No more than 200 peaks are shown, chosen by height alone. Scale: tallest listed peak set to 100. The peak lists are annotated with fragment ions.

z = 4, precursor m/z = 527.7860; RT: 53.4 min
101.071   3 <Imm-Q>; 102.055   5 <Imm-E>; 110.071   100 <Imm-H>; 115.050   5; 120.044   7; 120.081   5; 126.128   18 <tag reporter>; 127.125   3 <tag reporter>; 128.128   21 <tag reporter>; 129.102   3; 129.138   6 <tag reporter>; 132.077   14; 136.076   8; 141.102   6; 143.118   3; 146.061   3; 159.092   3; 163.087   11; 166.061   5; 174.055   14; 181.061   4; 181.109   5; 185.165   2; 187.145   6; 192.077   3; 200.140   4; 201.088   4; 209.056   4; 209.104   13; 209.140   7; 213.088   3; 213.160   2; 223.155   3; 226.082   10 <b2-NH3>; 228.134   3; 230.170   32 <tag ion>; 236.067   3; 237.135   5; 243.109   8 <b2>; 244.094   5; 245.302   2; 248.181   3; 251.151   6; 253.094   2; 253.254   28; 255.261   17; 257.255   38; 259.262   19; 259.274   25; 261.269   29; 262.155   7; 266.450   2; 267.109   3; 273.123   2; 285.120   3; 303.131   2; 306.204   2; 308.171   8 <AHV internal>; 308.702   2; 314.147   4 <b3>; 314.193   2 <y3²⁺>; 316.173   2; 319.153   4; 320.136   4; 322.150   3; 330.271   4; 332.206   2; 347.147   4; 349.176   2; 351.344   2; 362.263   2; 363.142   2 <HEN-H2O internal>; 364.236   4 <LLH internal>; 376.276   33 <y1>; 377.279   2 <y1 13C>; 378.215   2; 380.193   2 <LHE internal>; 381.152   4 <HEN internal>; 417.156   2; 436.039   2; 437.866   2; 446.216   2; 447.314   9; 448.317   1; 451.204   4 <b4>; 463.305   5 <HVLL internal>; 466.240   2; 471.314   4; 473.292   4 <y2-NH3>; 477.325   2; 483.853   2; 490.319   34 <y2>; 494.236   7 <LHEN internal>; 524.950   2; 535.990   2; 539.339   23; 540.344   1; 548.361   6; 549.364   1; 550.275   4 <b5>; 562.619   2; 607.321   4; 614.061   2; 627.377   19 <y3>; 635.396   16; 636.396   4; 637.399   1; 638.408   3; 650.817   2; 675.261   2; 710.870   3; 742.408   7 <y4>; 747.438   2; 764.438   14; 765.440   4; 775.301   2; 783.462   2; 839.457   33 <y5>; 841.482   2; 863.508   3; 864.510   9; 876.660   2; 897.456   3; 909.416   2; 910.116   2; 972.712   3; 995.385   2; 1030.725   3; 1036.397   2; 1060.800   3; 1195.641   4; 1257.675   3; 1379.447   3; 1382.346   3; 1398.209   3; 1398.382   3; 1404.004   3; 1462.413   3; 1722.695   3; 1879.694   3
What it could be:
1. NQAHVLLHENLPDHNK[TMT6plex] - confident, 99%
Elemental formula: C89[13C]4H147N28[15N]O27
Calculated monoisotopic mass: 2107.1126 Da
Explained intensity: 40%
Bond coverage: 9 of 15
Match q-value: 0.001
Species: Mytilus galloprovincialis
Neutral mass: 2107.115 Da
Residues whose order the peaks leave open: N1-Q2, L6-L11

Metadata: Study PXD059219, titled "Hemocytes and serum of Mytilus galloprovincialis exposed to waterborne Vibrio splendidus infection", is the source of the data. Derived from Mytilus galloprovincialis. Experimental condition: run type: fraction series; material: hemocytes; tmt mix: 5 control and 5 Vibrio splendidus infected pools; fraction: high pH fraction 3. The peptides come from proteins digested with trypsin. The mass spectrometer was LTQ Orbitrap Elite.